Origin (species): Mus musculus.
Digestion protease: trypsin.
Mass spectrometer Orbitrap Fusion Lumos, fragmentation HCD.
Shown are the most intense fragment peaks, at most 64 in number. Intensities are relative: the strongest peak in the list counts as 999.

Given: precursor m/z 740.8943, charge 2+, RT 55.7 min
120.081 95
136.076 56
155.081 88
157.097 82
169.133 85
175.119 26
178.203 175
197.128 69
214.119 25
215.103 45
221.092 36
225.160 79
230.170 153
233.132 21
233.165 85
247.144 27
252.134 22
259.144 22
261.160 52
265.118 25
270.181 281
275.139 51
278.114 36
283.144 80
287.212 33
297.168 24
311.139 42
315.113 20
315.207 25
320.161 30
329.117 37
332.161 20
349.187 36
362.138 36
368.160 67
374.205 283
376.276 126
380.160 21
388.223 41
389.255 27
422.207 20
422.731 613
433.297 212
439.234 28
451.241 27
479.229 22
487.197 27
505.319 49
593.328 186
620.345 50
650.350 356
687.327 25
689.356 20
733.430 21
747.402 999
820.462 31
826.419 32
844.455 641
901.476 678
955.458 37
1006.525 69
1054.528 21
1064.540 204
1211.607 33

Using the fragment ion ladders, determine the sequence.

The 2+ precursor at m/z 740.8943 corresponds to a neutral mass of 1479.774 Da.

y series from the C-terminal end, starting value H2O + H+ (19.018):
y1 376.276: +357.258 = K(+229.16)
y2 433.297: +57.021 = G
y3 593.328: +160.031 = C(+57.02)
y4 650.350: +57.022 = G
y5 747.402: +97.052 = P
y6 844.455: +97.053 = P
y7 901.476: +57.021 = G
y8 1064.540: +163.064 = Y
y9 1211.607: +147.067 = F
From the end of the y ladder to the whole peptide (MH+): 269.17 = possibly L/I + R (order not shown)

Reading from the N-terminal end, the b series starts at a proton (1.007):
b ion 157.097: +156.090 = possibly R, or G + V (order not shown)
b ion 270.181: +113.084 = L/I

The steps fix (156.090 Da)LFYGPPGC[Carbamidomethyl]GK[TMT6plex], where a mass stands for residues that they leave open. Each L may be isoleucine.

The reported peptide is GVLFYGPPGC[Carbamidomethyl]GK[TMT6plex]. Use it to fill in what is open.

Gap 156.090 -> GV (156.090)
Whole peptide: calculated 1479.775 Da, measured 1479.774.

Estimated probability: 0.99
What each peak is: 120.08 -> immonium F; 136.08 -> immonium Y; 155.08 -> internal-GP; 157.10 -> b2+; 221.09 -> internal-YG; 230.17 -> tag ion; 233.17 -> internal-LF-CO; 252.13 -> internal-GPP; 261.16 -> internal-LF; 270.18 -> b3+; 283.14 -> internal-FY-CO; 311.14 -> internal-FY; 315.11 -> internal-PGC[Carbamidomethyl]; 368.16 -> internal-FYG; 376.28 -> y1+; 422.73 -> y6++; 433.30 -> y2+; 451.24 -> y7++; 593.33 -> y3+; 650.35 -> y4+; 747.40 -> y5+; 844.46 -> y6+; 901.48 -> y7+; 1064.54 -> y8+; 1211.61 -> y9+